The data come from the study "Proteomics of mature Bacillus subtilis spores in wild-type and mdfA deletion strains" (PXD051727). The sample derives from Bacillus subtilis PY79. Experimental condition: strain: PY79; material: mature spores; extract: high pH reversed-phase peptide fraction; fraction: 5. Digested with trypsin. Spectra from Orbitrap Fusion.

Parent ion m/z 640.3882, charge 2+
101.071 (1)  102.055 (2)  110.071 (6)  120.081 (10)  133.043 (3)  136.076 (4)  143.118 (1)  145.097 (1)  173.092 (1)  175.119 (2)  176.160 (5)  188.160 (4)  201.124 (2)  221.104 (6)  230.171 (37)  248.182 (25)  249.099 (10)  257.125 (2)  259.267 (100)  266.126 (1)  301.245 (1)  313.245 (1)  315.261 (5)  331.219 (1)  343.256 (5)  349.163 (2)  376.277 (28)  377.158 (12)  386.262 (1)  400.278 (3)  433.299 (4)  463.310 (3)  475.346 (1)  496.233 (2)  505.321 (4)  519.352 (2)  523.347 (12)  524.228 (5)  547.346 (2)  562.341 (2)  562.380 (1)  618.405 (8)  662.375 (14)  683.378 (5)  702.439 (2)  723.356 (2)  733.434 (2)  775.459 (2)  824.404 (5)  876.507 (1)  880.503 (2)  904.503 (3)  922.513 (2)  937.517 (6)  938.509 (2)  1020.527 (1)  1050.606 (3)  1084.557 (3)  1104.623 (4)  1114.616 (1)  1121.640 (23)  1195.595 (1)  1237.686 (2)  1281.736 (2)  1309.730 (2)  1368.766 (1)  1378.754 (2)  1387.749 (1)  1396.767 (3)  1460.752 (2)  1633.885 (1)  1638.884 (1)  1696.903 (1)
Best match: (tmt)-LGFDIEK(tmt) - confident
PTMs: a TMT 6/10/11-plex tag on the N-terminus and a TMT 6/10/11-plex tag on K7 | Chemical formula: C54[13C]8H100N10[15N]2O16 | Calculated monoisotopic mass: 1278.7589 Da | Error: +2.3 ppm | Cleavages seen: 6 of 6 | From protein: Uncharacterized protein YqjY (yqjY, P54562) | Measured neutral mass: 1278.762 Da
Fragment ions: 102.06 E immonium, 120.08 F immonium, 230.17 cleaved tag, 315.26 a1, 343.26 b1, 376.28 y1, 400.28 b2, 505.32 y2, 519.35 a3, 547.35 b3, 618.41 y3, 662.38 b4, 733.43 y4, 775.46 b5, 876.51 a6, 880.50 y5, 904.50 b6, 937.52 y6